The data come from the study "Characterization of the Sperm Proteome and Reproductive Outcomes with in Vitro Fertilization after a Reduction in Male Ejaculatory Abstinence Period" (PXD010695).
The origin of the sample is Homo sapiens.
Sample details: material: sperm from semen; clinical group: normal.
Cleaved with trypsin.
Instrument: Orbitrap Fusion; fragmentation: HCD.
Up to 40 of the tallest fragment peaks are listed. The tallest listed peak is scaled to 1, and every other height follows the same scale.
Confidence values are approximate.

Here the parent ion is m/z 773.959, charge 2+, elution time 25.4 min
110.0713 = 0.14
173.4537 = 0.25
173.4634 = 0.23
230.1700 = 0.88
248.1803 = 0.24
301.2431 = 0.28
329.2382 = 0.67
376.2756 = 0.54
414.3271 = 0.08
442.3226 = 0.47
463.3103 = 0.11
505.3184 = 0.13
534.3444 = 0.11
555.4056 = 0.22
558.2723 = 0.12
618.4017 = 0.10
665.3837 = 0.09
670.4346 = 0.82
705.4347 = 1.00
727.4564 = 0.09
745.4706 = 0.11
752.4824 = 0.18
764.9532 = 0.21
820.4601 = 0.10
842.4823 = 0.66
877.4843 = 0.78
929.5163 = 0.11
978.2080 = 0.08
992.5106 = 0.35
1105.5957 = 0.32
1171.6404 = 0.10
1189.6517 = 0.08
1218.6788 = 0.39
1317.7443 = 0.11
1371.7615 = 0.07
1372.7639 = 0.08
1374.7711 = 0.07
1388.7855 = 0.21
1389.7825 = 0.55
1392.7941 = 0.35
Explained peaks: tag ion = 230.1700, a1 = 301.2431, b1 = 329.2382, y1 = 376.2756, a2 = 414.3271, b2 = 442.3226, y2 = 505.3184, b3 = 555.4056, y3 = 618.4017, b4 = 670.4346, y4 = 705.4347, b5 = 727.4564, precursor-H2O²⁺ = 764.9532, y5 = 820.4601, b6 = 842.4823, y6 = 877.4843, b7 = 929.5163, y7 = 992.5106, y8 = 1105.5957, b9 = 1171.6404, y9 = 1218.6788
Ranked matches:
#1 (tmt)-VILDGN(deam)SLEK(tmt) | confident
Molecular formula: C63[13C]8H121N13[15N]2O22
Intensity explained: 72%
Bonds covered: 9 of 9
Order not shown by the fragments: none